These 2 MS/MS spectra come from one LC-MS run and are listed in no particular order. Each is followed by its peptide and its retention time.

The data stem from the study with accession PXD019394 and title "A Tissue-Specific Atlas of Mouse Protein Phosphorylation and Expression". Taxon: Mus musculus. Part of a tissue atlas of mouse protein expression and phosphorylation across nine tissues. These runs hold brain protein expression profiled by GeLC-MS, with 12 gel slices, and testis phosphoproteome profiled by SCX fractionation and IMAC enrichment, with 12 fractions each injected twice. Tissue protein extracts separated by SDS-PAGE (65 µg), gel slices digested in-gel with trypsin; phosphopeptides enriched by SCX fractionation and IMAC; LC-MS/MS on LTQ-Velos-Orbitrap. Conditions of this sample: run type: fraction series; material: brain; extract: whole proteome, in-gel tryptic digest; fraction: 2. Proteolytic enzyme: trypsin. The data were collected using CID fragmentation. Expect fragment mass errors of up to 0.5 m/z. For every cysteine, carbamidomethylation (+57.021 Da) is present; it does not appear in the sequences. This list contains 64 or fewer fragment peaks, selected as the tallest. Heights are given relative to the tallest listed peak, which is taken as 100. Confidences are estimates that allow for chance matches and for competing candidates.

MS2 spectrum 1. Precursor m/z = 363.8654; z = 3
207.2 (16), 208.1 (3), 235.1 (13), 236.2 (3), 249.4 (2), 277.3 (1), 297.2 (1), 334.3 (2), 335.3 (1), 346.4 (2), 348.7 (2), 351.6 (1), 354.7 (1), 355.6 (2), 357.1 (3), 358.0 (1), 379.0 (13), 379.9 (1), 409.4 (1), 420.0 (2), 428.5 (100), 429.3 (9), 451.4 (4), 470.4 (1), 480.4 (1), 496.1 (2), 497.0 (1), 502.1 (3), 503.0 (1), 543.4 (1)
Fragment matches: 207.2: a2; 235.1: b2; 249.4: b4^2; 334.3: b3; 379.0: y6^2; 428.5: y7^2; 502.1: y8^2
Rank 1: SFVYLAHPR
Est. probability: 0.99
Runners-up: none close
RT: 38.7 min

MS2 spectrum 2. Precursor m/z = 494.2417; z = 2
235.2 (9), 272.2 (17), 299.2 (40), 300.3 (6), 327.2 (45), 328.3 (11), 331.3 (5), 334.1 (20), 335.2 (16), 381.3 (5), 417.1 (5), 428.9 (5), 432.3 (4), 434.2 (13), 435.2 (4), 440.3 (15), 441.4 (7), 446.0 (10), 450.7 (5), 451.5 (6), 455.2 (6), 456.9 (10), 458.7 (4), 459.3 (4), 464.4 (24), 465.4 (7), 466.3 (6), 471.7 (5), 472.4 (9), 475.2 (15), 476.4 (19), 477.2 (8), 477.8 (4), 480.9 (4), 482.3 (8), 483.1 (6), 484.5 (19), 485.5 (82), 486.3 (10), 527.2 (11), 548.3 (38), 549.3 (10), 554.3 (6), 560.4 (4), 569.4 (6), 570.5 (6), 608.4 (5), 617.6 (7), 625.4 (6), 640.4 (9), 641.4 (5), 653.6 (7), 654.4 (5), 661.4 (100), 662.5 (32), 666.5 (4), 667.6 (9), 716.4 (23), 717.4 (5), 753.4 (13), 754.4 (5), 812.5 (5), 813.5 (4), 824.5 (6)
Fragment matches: 299.2: a2; 327.2: b2; 335.2: y2; 434.2: y3; 435.2: y3 isotope; 440.3: b3; 485.5: p-H2O^2; 548.3: y4; 549.3: y4 isotope; 554.3: b4; 625.4: a5; 661.4: y5; 662.5: y5 isotope
Rank 1: YYLNVCR
Est. probability: 0.99
Runners-up: none close
RT: 40.3 min